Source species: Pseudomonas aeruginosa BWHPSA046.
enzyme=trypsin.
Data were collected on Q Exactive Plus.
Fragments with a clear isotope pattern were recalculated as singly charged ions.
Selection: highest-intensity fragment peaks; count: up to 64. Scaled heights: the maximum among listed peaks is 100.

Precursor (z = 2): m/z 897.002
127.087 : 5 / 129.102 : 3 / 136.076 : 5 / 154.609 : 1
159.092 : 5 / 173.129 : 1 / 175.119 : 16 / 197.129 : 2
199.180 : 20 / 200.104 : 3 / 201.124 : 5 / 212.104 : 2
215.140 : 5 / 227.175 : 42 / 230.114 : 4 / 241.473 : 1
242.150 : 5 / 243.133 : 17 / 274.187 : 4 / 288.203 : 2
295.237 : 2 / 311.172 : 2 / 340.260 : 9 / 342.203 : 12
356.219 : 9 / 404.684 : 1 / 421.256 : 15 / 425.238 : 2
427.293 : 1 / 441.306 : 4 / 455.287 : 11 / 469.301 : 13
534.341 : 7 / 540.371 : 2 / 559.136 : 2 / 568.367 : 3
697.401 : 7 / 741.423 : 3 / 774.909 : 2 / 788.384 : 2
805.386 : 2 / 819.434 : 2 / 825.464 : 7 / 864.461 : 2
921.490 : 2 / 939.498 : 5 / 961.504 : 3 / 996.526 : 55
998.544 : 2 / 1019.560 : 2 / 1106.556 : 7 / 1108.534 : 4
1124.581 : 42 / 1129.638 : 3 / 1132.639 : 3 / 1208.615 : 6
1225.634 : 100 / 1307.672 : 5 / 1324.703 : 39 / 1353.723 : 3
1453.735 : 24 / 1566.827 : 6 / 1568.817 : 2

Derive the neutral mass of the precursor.
1791.989 Da, obtained as 2 × (m/z − 1.00728).

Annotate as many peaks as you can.
- 175.119: y1 +R
- 274.187: y2 +V
- 421.256: y3 +F
- 534.341: y4 +L
- 697.401: y5 +Y
- 825.464: y6 +Q
- 939.498: y7 +N
- 996.526: y8 +G
- 1124.581: y9 +Q
- 1225.634: y10 +T
- 1324.703: y11 +V
- 1453.735: y12 +E
- 1566.827: y13 +L
- 227.175: b2 +LL
- 340.260: b3 +L
- 469.301: b4 +E
- 568.367: b5 +V
- 1208.615: y10-NH3
- 1307.672: y11-NH3
- 774.909: y13-H2O^2+
- 199.180: a2
- 441.306: a4
- 173.129: VT-CO internal
- 201.124: VT internal
- 212.104: TQ-H2O internal
- 215.140: LE-CO internal
- 230.114: TQ internal
- 243.133: LE internal
- 342.203: LEV internal
- 356.219: LLE internal
- 455.287: LLEV internal
- 136.076: imm(Y)

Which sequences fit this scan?
LLLEVTQGNQYLFVR
Estimated confidence: 99%